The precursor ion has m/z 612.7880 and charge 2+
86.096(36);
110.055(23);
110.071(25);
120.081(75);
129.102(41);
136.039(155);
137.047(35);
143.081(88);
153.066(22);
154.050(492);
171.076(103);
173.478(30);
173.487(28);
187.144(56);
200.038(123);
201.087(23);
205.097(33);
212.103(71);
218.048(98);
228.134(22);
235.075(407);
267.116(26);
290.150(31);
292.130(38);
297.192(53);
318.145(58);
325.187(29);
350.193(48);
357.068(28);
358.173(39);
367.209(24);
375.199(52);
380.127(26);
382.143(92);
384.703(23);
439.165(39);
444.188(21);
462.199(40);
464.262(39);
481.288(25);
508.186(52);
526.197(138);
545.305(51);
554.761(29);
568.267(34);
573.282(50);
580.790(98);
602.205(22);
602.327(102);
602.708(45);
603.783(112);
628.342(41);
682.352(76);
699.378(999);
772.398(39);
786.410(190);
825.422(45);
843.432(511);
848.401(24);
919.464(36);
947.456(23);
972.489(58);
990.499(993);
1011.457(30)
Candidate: SM[+15.9949]FGSPGGLREA - confident, 99%
Calculated mass: 1223.5605 Da; Precursor error: +0.8 ppm; Matched intensity: 72%; Cleavages seen: 8 of 11; Source protein: POZ-, AT hook-, and zinc finger-containing protein 1 (PATZ1, Q9HBE1); Location: 278-289
Ions assigned:
L/I immonium: 86.096
F immonium: 120.081
b2-64: 171.076
y2-18: 201.087
int FG: 205.097
int PGG: 212.103
int GGL: 228.134
b2: 235.075
int FGS: 292.130
b3-64: 318.145
int PGGL: 325.187
y7(2+): 350.193
y3-17: 358.173
y3: 375.199
b3: 382.143
y8-18(2+): 384.703
b4: 439.165
b5-64: 462.199
int PGGLR: 481.288
b5-18: 508.186
b5: 526.197
y5: 545.305
b11(2+): 568.267
p-64(2+): 580.790
y6: 602.327
p-18(2+): 603.783
y7-17: 682.352
y7: 699.378
y8: 786.410
y9-18: 825.422
y9: 843.432
y10-18: 972.489
y10: 990.499

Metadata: In terms of species, the sample is from Homo sapiens. Conditions of this sample: run type: fraction series; strain: SK-N-MC expressing HLA-A*02:01; material: cells; health: Ewing sarcoma; treatment: interferon gamma; dose: 100 IU/mL; time: 24 h; extract: HLA class I peptides (bb7.2 immunoprecipitation); fraction: 9. These are peptides measured without any protease digest. The instrument was Orbitrap Fusion, and the fragmentation method was HCD.